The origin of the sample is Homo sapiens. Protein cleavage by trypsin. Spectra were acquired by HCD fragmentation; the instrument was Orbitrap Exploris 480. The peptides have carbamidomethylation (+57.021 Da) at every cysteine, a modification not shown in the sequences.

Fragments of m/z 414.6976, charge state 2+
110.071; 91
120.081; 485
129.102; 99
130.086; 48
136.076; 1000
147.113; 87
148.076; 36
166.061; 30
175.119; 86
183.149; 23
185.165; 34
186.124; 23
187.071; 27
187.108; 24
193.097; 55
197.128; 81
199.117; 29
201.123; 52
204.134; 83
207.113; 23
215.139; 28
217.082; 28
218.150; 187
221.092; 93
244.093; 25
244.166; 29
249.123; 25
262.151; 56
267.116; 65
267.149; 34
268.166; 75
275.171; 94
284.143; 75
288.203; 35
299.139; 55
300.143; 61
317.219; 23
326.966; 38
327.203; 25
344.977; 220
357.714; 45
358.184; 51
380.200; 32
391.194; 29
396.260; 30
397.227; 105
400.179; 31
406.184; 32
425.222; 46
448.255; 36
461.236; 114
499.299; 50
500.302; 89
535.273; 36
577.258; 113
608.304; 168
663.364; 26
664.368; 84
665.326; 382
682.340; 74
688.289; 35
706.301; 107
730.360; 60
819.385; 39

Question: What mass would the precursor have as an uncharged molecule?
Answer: With 1.00728 as the proton mass, (m/z − 1.00728) × 2 = 827.381 Da.

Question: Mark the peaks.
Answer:
y(1): 147.113
y(2): 204.134
y(3): 275.171
y(5): 461.236
y(6): 608.304
y(7): 665.326
b(2): 221.092
y(1)-H2O: 129.102
y(1)-NH3: 130.086
y(2)-H2O: 186.124
y(2)-NH3: 187.108
a(2): 193.097
precursor-NH3++: 406.184
internal-GE: 187.071
Imm-F: 120.081
Imm-Y: 136.076

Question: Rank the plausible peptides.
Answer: YGFGEAGK
Est. probability: 0.99

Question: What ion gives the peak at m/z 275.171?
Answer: The ion observed at m/z 275.171 is y(3). It represents the last 3 residues (AGK), charge 1+.

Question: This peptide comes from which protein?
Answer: Peptidyl-prolyl cis-trans isomerase FKBP5 (FKBP5, Q13451), residues 223 to 230.

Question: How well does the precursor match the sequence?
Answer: Calculated m/z: 414.6980; error: -0.9 ppm.

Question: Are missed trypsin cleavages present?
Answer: No.